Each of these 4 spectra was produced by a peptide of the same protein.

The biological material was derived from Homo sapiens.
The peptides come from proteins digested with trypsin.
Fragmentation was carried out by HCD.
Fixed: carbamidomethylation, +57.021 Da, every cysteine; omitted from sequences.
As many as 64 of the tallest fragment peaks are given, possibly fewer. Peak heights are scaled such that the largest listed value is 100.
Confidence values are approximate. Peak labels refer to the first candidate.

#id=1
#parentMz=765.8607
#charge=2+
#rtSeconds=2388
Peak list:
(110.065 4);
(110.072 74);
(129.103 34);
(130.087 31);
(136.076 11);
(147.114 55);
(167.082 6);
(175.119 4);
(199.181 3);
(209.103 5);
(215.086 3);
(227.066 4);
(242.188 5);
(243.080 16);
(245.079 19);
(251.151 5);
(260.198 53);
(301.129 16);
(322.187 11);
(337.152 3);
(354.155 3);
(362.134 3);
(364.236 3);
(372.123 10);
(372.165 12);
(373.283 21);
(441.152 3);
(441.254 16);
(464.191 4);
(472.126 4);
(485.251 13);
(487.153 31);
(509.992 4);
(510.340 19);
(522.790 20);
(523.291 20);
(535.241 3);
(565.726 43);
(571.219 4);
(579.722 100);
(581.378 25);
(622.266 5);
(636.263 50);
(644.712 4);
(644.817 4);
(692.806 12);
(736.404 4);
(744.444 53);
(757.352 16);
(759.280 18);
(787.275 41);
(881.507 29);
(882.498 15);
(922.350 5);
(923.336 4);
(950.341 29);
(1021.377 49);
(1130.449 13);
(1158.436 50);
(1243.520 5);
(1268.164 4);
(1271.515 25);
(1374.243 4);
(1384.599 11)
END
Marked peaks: b9^2+ = 579.722, immonium H = 110.072, y1 = 147.114, y6 = 744.444, y2 = 260.198, b9 = 1158.436, b10^2+ = 636.263, b8 = 1021.377, b6 = 787.275, y1-18 = 129.103, b4 = 487.153, y1-17 = 130.087, y7 = 881.507, b7 = 950.341, y5 = 581.378, b10 = 1271.515, y3 = 373.283, y8^2+ = 522.790, y8^2+ isotope = 523.291, y4 = 510.340, internal-ED = 245.079, a6 = 759.280, y7^2+ = 441.254, b2 = 243.080, internal-YH = 301.129, precursor-17^2+ = 757.352, internal-YAHL = 485.251, a9 = 1130.449, b11^2+ = 692.806, internal-HYA = 372.165, immonium Y = 136.076, internal-AHL = 322.187, b11 = 1384.599, b3 = 372.123, internal-AH = 209.103, a10 = 1243.520, internal-HL = 251.151, y2-18 = 242.188, a7 = 922.350, internal-ED-18 = 227.066, y10^2+ = 644.817, a2 = 215.086, internal-HLI = 364.236
Assignment: (-17.03)-QMEDYHYAHLIK (near certain)

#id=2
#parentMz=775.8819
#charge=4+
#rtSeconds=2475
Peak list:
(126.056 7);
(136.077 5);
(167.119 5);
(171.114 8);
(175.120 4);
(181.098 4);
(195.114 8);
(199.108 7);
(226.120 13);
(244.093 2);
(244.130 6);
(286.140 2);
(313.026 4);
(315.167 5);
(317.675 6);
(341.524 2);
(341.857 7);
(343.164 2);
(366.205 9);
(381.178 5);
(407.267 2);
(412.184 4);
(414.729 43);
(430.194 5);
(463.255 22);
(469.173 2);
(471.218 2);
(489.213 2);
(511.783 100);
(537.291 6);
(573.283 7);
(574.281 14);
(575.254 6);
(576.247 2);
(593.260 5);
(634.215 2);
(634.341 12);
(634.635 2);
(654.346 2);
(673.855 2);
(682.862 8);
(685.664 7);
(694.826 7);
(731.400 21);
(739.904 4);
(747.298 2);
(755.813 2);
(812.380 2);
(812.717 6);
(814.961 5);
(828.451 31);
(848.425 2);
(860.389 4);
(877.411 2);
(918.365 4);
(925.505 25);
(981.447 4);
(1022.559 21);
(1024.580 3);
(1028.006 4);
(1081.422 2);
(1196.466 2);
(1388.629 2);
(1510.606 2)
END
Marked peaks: y9^2+ = 511.783, y7^2+ = 414.729, y7 = 828.451, y8 = 925.505, y8^2+ = 463.255, y6 = 731.400, y9 = 1022.559, b3-18 = 226.120, y5 = 634.341, y6^2+ = 366.205, internal-VA = 171.114, internal-PP = 195.114, y13^2+ = 682.862, internal-PT = 199.108, y4 = 537.291, b3 = 244.130, y5^2+ = 317.675, b6-18 = 575.254, b6 = 593.260, immonium Y = 136.077, b5 = 430.194, b4 = 315.167, internal-PP-28 = 167.119, b5-18 = 412.184, y1 = 175.120, b9-17 = 860.389, internal-PT-18 = 181.098, b8-17 = 747.298, internal-VAD = 286.140, b14 = 1510.606, internal-GSPT = 343.164, y12^2+ = 654.346, y13-18^2+ = 673.855, b9 = 877.411, y9^3+ = 341.524, internal-EN = 244.093
Assignment: GSVADYGNLM(+15.99)ENQDLLGSPTPPPPPPHQR (near certain)

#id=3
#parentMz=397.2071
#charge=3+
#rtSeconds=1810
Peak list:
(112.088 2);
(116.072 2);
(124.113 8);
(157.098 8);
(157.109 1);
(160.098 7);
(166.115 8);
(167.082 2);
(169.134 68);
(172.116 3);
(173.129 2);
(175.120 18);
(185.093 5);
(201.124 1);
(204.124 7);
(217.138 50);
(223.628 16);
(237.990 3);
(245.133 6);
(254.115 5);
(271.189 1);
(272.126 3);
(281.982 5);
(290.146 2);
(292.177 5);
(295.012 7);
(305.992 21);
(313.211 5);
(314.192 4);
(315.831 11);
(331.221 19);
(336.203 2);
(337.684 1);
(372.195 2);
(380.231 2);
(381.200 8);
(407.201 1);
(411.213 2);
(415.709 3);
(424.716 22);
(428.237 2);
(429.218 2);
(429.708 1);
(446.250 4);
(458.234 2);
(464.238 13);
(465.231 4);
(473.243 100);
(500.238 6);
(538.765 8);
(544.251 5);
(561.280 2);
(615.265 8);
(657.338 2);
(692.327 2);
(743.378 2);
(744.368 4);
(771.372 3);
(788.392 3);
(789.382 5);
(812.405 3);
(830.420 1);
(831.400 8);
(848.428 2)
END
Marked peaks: y8^2+ = 473.243, a2 = 217.138, y7^2+ = 424.716, y2 = 331.221, y1 = 175.120, y3^2+ = 223.628, y8-18^2+ = 464.238, y8^3+ = 315.831, y9^2+ = 538.765, y2^2+ = 166.115, y7-17 = 831.400, internal-PSSLDD = 615.265, y6^2+ = 381.200, internal-PS-28 = 157.098, b2 = 245.133, internal-PSSLD = 500.238, internal-PS = 185.093, internal-PSS-18 = 254.115, y2-18 = 313.211, y4-17 = 544.251, y3 = 446.250, b7 = 744.368, a3 = 314.192, y7-18^2+ = 415.709, internal-PSS = 272.126, internal-SL-28 = 173.129, y5-17 = 657.338, internal-PS-18 = 167.082, y6-18 = 743.378, y3-18 = 428.237, y4 = 561.280, y7 = 848.428, y6-18^2+ = 372.195, immonium R-17 = 112.088, b4 = 429.218, y5^2+ = 337.684, y7-18 = 830.420, y1-18 = 157.109, internal-SL = 201.124
Assignment: IMPSSLDDRR (near certain)

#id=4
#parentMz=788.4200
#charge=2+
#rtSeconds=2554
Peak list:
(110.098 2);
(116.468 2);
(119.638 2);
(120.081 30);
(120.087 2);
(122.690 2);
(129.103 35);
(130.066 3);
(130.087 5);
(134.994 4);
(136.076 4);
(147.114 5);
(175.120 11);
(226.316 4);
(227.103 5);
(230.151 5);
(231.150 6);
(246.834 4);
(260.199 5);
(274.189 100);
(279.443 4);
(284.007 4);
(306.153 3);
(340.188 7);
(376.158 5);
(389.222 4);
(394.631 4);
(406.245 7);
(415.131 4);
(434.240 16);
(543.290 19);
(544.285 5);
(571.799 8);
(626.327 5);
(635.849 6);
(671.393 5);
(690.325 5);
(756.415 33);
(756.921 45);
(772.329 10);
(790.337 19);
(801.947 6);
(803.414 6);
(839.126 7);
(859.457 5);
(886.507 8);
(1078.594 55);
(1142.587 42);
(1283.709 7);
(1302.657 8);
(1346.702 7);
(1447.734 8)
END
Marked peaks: y2 = 274.189, y10-64 = 1078.594, precursor-64^2+ isotope = 756.921, y10 = 1142.587, precursor-64^2+ = 756.415, immonium F = 120.081, y5 = 543.290, b4 = 434.240, y1 = 175.120, b8 = 886.507, y13 = 1447.734, b12 = 1302.657, y10^2+ = 571.799, internal-PEI = 340.188, y12 = 1346.702, a4 = 406.245, y7 = 803.414, y6-64 = 626.327, y6 = 690.325, internal-PE = 227.103, b2 = 230.151, y3 = 389.222
Assignment: KTGFPEIIM(+15.99)PGDVR (near certain)

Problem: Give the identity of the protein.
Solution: Dedicator of cytokinesis protein 1 (DOCK1, Q14185).